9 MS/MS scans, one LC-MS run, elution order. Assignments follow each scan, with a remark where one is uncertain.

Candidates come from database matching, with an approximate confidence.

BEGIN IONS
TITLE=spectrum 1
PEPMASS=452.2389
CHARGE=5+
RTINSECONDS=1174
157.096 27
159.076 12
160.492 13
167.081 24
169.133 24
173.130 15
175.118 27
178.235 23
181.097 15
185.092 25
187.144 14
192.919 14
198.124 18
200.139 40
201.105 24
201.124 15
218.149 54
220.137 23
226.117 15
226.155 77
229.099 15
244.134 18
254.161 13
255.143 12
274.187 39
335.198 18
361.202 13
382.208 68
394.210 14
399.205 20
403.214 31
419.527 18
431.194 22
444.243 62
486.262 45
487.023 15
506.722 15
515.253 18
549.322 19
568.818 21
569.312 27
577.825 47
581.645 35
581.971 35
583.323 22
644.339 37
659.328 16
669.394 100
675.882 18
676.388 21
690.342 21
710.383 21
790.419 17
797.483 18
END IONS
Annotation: 218.149 -> y2, 444.243 -> y4, 669.394 -> y6, 335.198 -> y6²⁺, 797.483 -> y7, 577.825 -> y10²⁺, 675.882 -> y12²⁺, 581.645 -> y15³⁺, 200.139 -> b2, 201.124 -> y2-NH3, 568.818 -> y10-H2O²⁺, 569.312 -> y10-NH3²⁺, 676.388 -> y12²⁺ 13C
Hits: {"AKSPMPKS(ph)PVEEVKPKPEAK": "moderate", "AKS(ph)PMPKSPVEEVKPKPEAK": "very weak"}
Localization is not certain.

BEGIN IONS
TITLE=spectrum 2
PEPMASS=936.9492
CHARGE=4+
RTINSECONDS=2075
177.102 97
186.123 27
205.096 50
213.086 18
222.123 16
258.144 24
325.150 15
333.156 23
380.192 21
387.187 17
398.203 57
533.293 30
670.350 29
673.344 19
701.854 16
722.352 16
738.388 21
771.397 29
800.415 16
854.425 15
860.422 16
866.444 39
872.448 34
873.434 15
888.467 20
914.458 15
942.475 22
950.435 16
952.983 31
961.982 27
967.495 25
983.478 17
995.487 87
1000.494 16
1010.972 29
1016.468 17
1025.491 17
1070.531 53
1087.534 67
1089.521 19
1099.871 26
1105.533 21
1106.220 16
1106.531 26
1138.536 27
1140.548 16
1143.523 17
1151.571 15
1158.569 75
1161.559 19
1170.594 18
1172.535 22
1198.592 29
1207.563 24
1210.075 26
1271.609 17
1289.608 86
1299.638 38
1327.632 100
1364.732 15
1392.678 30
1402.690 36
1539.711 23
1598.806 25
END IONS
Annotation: 533.293 -> y4, 670.350 -> y5, 771.397 -> y6, 872.448 -> y7, 1000.494 -> y8, 1087.534 -> y9, 1158.569 -> y10, 1289.608 -> y11, 1402.690 -> y12, 701.854 -> y12²⁺, 1598.806 -> y14, 1010.972 -> y18²⁺, 205.096 -> b2, 333.156 -> b3, 673.344 -> b6, 942.475 -> b9, 1070.531 -> b10, 1198.592 -> b11, 1327.632 -> b12, 1539.711 -> b14, 258.144 -> y2-H2O, 387.187 -> y3-H2O, 983.478 -> y8-NH3, 1140.548 -> y10-H2O, 1271.609 -> y11-H2O, 961.982 -> y18-H3PO4²⁺, 177.102 -> a2, 1170.594 -> a11, 1299.638 -> a12, 186.123 -> int GK, 213.086 -> int PD, 398.203 -> int PTAQ
Hits: {"GFQPSRPTAQQEPDGKPASS(ph)PVIMASQTTHKEEK": "moderate", "GFQPSRPTAQQEPDGKPAS(ph)SPVIMASQTTHKEEK": "very weak"}
Localization is not certain.

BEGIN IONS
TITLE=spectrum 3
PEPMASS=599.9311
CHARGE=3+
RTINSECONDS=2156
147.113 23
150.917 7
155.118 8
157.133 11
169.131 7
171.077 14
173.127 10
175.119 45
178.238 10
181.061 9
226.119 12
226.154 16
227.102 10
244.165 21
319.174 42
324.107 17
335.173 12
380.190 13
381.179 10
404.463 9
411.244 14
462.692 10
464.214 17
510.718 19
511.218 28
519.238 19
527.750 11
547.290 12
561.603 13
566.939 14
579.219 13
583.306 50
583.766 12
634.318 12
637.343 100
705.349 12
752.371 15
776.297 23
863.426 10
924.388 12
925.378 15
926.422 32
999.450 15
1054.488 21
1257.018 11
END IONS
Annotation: 175.119 -> y1, 411.244 -> y3, 637.343 -> y5, 319.174 -> y5²⁺, 752.371 -> y6, 926.422 -> y8, 1054.488 -> y9, 527.750 -> y9²⁺, 519.238 -> y9-NH3²⁺, 579.219 -> b5-H2O, 464.214 -> int TFQS
Hits: {"QSS(ph)LTFQSSDPEHVR": "weak", "QS(ph)SLTFQSSDPEHVR": "very weak", "QSSLT(ph)FQSSDPEHVR": "very weak"}
Localization is not certain.

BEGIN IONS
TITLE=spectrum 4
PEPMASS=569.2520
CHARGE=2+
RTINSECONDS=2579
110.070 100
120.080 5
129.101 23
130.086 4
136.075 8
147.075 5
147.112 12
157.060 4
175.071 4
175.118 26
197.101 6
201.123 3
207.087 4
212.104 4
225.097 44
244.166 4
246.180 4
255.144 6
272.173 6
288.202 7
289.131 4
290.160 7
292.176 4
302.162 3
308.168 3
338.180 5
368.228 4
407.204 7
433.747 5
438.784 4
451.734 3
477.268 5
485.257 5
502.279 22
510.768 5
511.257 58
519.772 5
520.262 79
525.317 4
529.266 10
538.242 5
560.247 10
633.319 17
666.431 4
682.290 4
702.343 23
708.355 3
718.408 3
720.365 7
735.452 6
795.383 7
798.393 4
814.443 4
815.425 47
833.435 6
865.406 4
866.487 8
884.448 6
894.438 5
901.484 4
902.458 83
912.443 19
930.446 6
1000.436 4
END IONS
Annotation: 175.118 -> y1, 502.279 -> y4, 633.319 -> y5, 1000.436 -> y8, 225.097 -> b2, 338.180 -> b3, 289.131 -> y2-NH3, 485.257 -> y4-NH3, 702.343 -> y6-H3PO4, 815.425 -> y7-H3PO4, 902.458 -> y8-H3PO4, 451.734 -> y8-H3PO4²⁺, 207.087 -> b2-H2O, 407.204 -> b4-H3PO4, 538.242 -> b5-H3PO4, 865.406 -> b8-H3PO4, 197.101 -> a2, 520.262 -> parent-H3PO4²⁺, 560.247 -> parent-H2O²⁺, 201.123 -> int SI, 110.070 -> imm. H
Hits: {"HSIS(ph)MPVMR": "very strong"}
Error: +2.0 ppm
Matched intensity: 62%

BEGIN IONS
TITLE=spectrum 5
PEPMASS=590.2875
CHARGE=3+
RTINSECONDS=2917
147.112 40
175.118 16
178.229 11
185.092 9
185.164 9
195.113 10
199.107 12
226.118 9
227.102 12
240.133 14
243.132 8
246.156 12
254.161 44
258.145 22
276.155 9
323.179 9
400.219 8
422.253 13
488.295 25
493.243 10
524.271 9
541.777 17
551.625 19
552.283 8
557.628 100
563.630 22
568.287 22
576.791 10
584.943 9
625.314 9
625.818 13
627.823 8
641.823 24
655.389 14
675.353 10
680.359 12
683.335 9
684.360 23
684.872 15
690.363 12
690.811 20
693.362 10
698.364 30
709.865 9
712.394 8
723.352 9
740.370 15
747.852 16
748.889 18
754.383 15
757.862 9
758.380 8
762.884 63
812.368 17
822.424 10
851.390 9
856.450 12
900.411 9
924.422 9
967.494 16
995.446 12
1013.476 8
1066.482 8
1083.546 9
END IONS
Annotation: 147.112 -> y1, 276.155 -> y2, 576.791 -> y9²⁺, 625.314 -> y10²⁺, 254.161 -> b2, 690.811 -> b11²⁺, 258.145 -> y2-H2O, 323.179 -> b3-H3PO4, 422.253 -> b4-H3PO4, 568.287 -> b10-H3PO4²⁺, 641.823 -> b11-H3PO4²⁺, 698.364 -> b12-H3PO4²⁺, 762.884 -> b13-H3PO4²⁺, 557.628 -> parent-H3PO4³⁺, 243.132 -> int LE
Hits: {"RPS(ph)VPMAREEFLEK": "very strong"}
Error: +1.6 ppm
Matched intensity: 41%

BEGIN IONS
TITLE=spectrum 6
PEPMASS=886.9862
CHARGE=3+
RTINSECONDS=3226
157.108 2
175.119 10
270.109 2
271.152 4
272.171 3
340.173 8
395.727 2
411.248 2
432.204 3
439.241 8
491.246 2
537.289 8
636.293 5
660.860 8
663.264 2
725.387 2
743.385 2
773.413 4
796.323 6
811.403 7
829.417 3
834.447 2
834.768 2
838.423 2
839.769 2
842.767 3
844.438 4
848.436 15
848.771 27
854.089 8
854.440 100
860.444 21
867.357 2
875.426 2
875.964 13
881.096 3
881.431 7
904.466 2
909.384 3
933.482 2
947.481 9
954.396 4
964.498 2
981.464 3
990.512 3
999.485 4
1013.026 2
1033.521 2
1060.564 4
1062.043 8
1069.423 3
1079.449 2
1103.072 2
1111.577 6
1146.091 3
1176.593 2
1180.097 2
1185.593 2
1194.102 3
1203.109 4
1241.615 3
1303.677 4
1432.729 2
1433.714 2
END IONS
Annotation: 175.119 -> y1, 272.171 -> y2, 432.204 -> y3, 636.293 -> y5, 796.323 -> y6, 867.357 -> y7, 954.396 -> y8, 1069.423 -> y9, 157.108 -> y1-H2O
Hits: {"VC(cam)GPSSS(ph)FGEEDEEDSAC(cam)GFC(cam)PR": "very weak", "VC(cam)GPSS(ph)SFGEEDEEDSAC(cam)GFC(cam)PR": "very weak", "VC(cam)GPS(ph)SSFGEEDEEDSAC(cam)GFC(cam)PR": "very weak"}
Localization is not certain.

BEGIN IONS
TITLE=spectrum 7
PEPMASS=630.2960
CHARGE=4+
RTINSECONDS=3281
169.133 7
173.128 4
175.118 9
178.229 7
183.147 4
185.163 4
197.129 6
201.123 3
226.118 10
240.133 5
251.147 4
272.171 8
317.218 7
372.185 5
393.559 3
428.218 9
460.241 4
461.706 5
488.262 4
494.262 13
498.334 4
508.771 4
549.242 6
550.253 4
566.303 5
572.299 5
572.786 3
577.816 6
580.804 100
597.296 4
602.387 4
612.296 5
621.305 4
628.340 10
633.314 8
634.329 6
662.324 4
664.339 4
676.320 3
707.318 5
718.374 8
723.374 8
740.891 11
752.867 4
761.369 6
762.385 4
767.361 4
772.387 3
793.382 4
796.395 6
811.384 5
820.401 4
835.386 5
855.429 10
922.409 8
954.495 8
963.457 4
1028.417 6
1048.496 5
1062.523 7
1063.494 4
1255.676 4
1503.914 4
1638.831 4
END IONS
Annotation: 317.218 -> y3, 718.374 -> y7, 855.429 -> y8, 428.218 -> y8²⁺, 954.495 -> y9, 577.816 -> y11²⁺, 1255.676 -> y12, 628.340 -> y12²⁺, 740.891 -> y14²⁺, 494.262 -> y14³⁺, 664.339 -> y18³⁺, 796.395 -> y15-H2O²⁺, 811.384 -> b8-H3PO4
Hits: {"S(ph)SSSVHLMEPQTTVVHNATDGIK": "very weak", "SSSS(ph)VHLMEPQTTVVHNATDGIK": "very weak", "SSS(ph)SVHLMEPQTTVVHNATDGIK": "very weak", "SS(ph)SSVHLMEPQTTVVHNATDGIK": "very weak"}
Localization is not certain.

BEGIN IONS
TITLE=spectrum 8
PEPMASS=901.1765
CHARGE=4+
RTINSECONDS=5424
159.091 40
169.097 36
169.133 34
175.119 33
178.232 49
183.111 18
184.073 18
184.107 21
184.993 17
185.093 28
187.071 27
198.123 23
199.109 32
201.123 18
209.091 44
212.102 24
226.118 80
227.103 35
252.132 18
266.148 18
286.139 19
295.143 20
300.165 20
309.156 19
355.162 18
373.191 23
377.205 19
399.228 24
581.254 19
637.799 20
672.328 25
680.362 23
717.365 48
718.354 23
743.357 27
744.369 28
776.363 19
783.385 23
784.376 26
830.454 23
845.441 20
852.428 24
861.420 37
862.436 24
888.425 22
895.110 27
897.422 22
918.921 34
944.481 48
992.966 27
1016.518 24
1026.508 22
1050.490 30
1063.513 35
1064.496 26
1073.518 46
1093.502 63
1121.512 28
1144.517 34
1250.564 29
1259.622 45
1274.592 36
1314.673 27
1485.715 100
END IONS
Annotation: 175.119 -> y1, 717.365 -> y6, 830.454 -> y7, 944.481 -> y8, 1073.518 -> y9, 1259.622 -> y10, 1485.715 -> y12, 743.357 -> y12²⁺, 1063.513 -> y17²⁺, 300.165 -> b3, 226.118 -> b2-NH3, 672.328 -> b13-H2O²⁺, 1050.490 -> b19-NH3²⁺, 159.091 -> imm. W
Hits: {"NKGPS(ph)PVSSEGIKDFFSMKPEWENLNQSNVR": "weak", "NKGPSPVSS(ph)EGIKDFFSMKPEWENLNQSNVR": "very weak", "NKGPSPVS(ph)SEGIKDFFSMKPEWENLNQSNVR": "very weak"}
Localization is not certain.

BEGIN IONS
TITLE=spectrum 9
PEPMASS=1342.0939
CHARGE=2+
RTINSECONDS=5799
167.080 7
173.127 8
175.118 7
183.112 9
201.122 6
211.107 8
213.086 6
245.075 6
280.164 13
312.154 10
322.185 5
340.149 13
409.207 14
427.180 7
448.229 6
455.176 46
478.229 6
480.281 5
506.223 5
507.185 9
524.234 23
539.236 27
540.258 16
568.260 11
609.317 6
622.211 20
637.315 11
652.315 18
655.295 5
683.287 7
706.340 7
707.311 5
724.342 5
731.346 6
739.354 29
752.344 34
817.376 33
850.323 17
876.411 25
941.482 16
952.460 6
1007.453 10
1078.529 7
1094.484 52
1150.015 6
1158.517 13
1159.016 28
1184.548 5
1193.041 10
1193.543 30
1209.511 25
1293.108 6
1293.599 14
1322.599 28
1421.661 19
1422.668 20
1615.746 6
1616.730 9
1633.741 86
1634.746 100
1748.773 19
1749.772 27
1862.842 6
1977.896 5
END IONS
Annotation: 175.118 -> y1, 322.185 -> y2, 539.236 -> y4, 652.315 -> y5, 739.354 -> y6, 876.411 -> y7, 1007.453 -> y8, 1094.484 -> y9, 1209.511 -> y10, 1322.599 -> y11, 1421.661 -> y12, 1633.741 -> y14, 817.376 -> y14²⁺, 1748.773 -> y15, 201.122 -> b2, 1615.746 -> y14-H2O, 1616.730 -> y14-NH3, 1193.041 -> y21-H3PO4²⁺, 183.112 -> b2-H2O, 280.164 -> b3-H2O, 480.281 -> b5-H3PO4, 609.317 -> b6-H3PO4, 724.342 -> b7-H3PO4, 952.460 -> b9-H3PO4, 173.127 -> a2, 1293.108 -> parent-H3PO4²⁺, 213.086 -> int DP, 245.075 -> int ED, 312.154 -> int PDV, 427.180 -> int DPDV, 507.185 -> int PS(ph)LE, 622.211 -> int PS(ph)LED, 1293.599 -> parent-H3PO4²⁺ 13C, 1422.668 -> y12 13C, 1634.746 -> y14 13C, 1749.772 -> y15 13C
Hits: {"SLPS(ph)LEDIDPDVLDSMHSLGC(cam)FR": "strong"}
Error: +1.0 ppm
Matched intensity: 66%

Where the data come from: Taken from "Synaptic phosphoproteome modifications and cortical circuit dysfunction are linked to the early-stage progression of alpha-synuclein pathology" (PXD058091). Derived from Mus musculus. The sample: strain: C57; material: sensorimotor cortex homogenate; treatment: alpha-synuclein preformed fibrils; time: 3 months post-injection; extract: phosphopeptide enrichment (PolyMAC). The proteins underwent trypsin digestion. Fragment spectra were generated by HCD and measured on Orbitrap Fusion Lumos.